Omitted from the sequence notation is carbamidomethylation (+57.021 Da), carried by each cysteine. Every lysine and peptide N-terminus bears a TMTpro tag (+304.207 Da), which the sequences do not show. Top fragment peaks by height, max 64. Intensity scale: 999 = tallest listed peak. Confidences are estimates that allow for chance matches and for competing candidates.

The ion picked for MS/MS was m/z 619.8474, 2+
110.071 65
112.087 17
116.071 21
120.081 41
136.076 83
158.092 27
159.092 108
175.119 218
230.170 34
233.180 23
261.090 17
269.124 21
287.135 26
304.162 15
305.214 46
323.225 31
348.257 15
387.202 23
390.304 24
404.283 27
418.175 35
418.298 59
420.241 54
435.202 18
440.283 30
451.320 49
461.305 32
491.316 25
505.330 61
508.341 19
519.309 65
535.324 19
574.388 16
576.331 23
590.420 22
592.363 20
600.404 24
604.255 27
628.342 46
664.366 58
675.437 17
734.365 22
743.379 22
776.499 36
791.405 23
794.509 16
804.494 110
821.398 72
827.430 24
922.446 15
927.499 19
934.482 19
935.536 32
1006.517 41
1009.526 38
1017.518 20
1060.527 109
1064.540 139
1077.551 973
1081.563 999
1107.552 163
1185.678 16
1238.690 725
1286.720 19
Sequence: LSLWMER [confident, 98%]
Modifications: only the fixed ones | Formula: C50[13C]7H92N12[15N]2O14S | Calculated monoisotopic mass: 1237.6814 Da | Precursor mass error: -0.9 ppm | Source protein: DnaJ homolog subfamily C member 16 (Dnajc16, Q5FVM7) | Protein positions: 747-753 | Precursor neutral mass: 1237.680 Da | Order not shown by the fragments: L3-W4
Peak identities:
parent+: 1238.69
y1+: 175.12
b4+: 804.49
imm(W): 159.09
y6+: 821.40
b2+: 505.33
b1+: 418.30
cleaved tag: 305.21
a4+: 776.50
y3-NH3+: 418.18
b5+: 935.54
y4-NH3+: 604.26
y1-NH3+: 158.09
y2-NH3+: 287.14
a1+: 390.30
b3-H2O+: 600.40
a3+: 590.42
y5+: 734.37
y3+: 435.20
imm(R-NH3): 112.09
y2+: 304.16

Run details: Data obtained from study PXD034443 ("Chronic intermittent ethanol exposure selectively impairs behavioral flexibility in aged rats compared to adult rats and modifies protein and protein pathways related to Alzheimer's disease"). Sample organism: Rattus norvegicus. Experimental condition: material: hippocampus; time: aged (70 weeks old at start); tmt mix: ethanol gavage and water gavage rats; fraction: 15. Proteins were subjected to digestion with trypsin. Acquisition instrument: Q Exactive HF.